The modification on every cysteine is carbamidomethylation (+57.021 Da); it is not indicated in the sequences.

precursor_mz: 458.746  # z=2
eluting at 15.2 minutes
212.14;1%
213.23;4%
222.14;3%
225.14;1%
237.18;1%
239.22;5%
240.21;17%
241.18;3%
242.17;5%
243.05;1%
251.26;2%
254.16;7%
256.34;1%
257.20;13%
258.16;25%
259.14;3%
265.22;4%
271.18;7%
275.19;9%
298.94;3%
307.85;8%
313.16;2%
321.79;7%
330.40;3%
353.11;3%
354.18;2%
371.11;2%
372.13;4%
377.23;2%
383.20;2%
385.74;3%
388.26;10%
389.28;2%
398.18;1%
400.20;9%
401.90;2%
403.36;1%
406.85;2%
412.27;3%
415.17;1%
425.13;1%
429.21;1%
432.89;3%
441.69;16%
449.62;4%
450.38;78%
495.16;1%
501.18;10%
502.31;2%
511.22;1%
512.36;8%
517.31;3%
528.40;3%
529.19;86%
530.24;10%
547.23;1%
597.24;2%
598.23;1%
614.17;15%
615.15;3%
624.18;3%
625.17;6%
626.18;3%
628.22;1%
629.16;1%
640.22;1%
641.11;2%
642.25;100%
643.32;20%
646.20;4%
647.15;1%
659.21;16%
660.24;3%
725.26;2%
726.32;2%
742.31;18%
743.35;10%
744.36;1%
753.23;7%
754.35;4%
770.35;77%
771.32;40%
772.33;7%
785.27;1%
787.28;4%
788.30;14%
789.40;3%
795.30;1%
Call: NREELQK [99%]
Elemental formula: C37H65N13O14 | Theoretical neutral mass: 915.4774 Da | Matched intensity: 53% | Cleavages seen: 5 of 6 | Stretches of unproven order: N1-R2
Peak assignments: 642.25 -> b(5)+ | 529.19 -> b(4)+ | 770.35 -> b(6)+ | 771.32 -> b(6)+ M+1 | 258.16 -> y(2)-NH3+ | 643.32 -> b(5)+ M+1 | 257.20 -> y(2)-H2O+ | 530.24 -> b(4)+ M+1 | 388.26 -> y(3)+ | 275.19 -> y(2)+ | 400.20 -> b(3)+ | 254.16 -> b(2)-NH3+ | 271.18 -> b(2)+ | 372.13 -> a(3)+ | 517.31 -> y(4)+ | 389.28 -> y(3)+ M+1

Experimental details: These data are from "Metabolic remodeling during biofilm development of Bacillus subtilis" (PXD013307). This one is from Bacillus subtilis subsp. subtilis NCIB 3610 = ATCC 6051 = DSM 10. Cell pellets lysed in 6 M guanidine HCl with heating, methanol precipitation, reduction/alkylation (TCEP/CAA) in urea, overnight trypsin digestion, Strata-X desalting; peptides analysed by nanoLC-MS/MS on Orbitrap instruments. Recorded for this sample: strain: NCIB 3610; material: pellicle biofilm cells; time: 28 h. Proteins were subjected to digestion with trypsin. The experiment used HCD for fragmentation. Fragment m/z values are accurate only to about 0.5.